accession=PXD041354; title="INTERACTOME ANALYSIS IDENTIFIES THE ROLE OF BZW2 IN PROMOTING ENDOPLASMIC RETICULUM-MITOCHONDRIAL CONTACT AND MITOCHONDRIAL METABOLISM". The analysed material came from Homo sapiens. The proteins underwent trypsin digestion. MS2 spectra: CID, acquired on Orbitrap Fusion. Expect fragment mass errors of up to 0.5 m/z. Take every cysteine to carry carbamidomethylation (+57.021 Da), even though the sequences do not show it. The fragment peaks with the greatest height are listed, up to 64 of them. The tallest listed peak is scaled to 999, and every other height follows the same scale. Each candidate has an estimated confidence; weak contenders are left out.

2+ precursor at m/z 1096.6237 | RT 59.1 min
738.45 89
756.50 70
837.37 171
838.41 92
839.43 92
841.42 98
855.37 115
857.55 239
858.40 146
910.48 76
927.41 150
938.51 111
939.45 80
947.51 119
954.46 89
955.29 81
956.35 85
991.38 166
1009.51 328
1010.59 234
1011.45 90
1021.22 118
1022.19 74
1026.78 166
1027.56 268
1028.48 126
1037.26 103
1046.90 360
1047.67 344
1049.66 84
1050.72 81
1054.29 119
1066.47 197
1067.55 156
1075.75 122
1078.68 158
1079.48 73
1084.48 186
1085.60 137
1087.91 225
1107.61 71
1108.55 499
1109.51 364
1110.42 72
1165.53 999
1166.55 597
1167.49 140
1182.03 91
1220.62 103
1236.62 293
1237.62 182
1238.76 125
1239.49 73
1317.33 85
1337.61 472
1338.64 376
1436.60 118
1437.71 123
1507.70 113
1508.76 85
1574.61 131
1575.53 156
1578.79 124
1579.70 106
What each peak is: 841.42 is y8 | 954.46 is y9 +L | 1108.55 is y11 +PG | 1165.53 is y12 +G | 1236.62 is y13 +A | 1337.61 is y14 +T | 1436.60 is y15 +V | 1507.70 is y16 +A | 1578.79 is y17 +A | 756.50 is b9 | 855.37 is b10 +V | 956.35 is b11 +T | 1027.56 is b12 +A | 1084.48 is b13 +G | 837.37 is b10-H2O | 938.51 is b11-H2O | 1009.51 is b12-H2O | 1066.47 is b13-H2O | 1220.62 is b15-H2O | 838.41 is b10-H2O M+1 | 939.45 is b11-H2O M+1 | 1010.59 is b12-H2O M+1 | 1028.48 is b12 M+1 | 1067.55 is b13-H2O M+1 | 1085.60 is b13 M+1 | 1109.51 is y11 M+1 | 1166.55 is y12 M+1 | 1237.62 is y13 M+1 | 1338.64 is y14 M+1 | 1437.71 is y15 M+1 | 1508.76 is y16 M+1 | 1579.70 is y17 M+1
First choice: LSGTVGVAAVTAGPGLTNTVTAVK(+8.01) (probable, 90%)
Modified residues: a heavy SILAC label on K24; Precursor error: +1.1 ppm; Measured neutral mass: 2191.233 Da; Order not fixed by the main ion series: L1-V7, P14-G15, T17-K24